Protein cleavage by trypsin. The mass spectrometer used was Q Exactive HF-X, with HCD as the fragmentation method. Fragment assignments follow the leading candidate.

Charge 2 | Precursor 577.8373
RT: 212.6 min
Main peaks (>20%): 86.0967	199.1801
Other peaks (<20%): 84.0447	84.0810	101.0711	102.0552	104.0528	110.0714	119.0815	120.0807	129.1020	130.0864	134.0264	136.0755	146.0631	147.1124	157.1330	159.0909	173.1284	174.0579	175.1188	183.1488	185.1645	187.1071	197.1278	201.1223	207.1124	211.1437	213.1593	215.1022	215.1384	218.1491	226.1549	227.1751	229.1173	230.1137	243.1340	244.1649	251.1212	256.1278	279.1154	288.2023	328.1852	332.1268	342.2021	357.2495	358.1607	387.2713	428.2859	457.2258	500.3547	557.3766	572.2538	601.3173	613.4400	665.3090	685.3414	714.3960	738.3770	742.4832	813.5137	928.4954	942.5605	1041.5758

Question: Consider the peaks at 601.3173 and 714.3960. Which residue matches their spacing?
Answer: The step is 113.0787; leucine or isoleucine (L/I) has residue mass 113.0841 and matches it.

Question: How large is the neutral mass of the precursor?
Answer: The calculation (m/z − 1.00728) × 2 returns 1153.660 Da.

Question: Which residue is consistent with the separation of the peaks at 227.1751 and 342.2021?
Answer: Delta = 115.0270; match: aspartate (D) (residue mass 115.0269).

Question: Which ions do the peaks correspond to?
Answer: 147.1124 [y1+ +K] | 244.1649 [y2+ +P] | 357.2495 [y3+ +I] | 601.3173 [y5+ +ED] | 714.3960 [y6+ +L] | 928.4954 [y8+ +DV] | 1041.5758 [y9+ +L] | 227.1751 [b2+ +IL] | 342.2021 [b3+ +D] | 129.1020 [y1-H2O+] | 130.0864 [y1-NH3+] | 226.1549 [y2-H2O+] | 199.1801 [a2+] | 183.1488 [int IP-CO] | 185.1645 [int VL-CO] | 187.1071 [int DV-CO] | 201.1223 [int LD-CO] | 211.1437 [int IP] | 213.1593 [int VL] | 215.1022 [int DV] | 215.1384 [int LE-CO] | 229.1173 [int LD] | 243.1340 [int LE] | 328.1852 [int LDV] | 358.1607 [int LED] | 457.2258 [int DVLE] | 84.0447 [E-H2O immonium] | 84.0810 [K-NH3 immonium] | 86.0967 [L/I immonium] | 102.0552 [E immonium]

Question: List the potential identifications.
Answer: ILDVLEDIPK
Estimated probability: 99%
Next best: none in contention

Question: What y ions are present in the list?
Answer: y1, y2, y3, y5, y6, y8 and y9.

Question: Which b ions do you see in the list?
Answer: b2 and b3.